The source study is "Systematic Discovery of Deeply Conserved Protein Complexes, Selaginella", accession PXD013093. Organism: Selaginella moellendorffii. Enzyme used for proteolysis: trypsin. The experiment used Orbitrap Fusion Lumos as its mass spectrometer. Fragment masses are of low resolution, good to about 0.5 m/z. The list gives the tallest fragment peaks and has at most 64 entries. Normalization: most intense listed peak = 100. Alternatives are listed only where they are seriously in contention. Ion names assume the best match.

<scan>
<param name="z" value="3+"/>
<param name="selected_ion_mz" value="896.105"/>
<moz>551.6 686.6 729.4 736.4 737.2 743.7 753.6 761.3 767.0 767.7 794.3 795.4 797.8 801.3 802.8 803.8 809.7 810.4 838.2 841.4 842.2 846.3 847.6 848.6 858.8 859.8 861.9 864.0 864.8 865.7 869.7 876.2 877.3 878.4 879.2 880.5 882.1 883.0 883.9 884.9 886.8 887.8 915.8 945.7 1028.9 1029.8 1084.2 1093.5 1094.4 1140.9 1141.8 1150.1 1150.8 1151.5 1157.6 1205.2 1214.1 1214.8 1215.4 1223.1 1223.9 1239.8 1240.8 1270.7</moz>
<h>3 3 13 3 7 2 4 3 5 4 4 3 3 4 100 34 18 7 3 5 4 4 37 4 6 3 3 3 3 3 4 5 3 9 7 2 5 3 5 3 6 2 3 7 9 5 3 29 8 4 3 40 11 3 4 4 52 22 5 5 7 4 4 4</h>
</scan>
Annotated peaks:
729.4	b20+++
809.7	b22+++ or y22-H2O+++
878.4	b16-NH3++ or b16-H2O++
880.5	y16++
1028.9	b19++
1093.5	b20++
1214.1	b22++
1223.1	y22++
Candidate sequences:
1) LQADEKLETITDKDDGGPEEIQIE (confidence 0.90)
Modified residues: none; Molecular formula: C113H184N28O47; Calculated monoisotopic mass: 2685.2869 Da; Backbone bonds with an ion: 5 of 23; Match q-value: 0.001; Neutral mass: 2685.293 Da; Order not shown by the fragments: L1-Q2, A3-E8, T9-E19, I21-Q22, I23-E24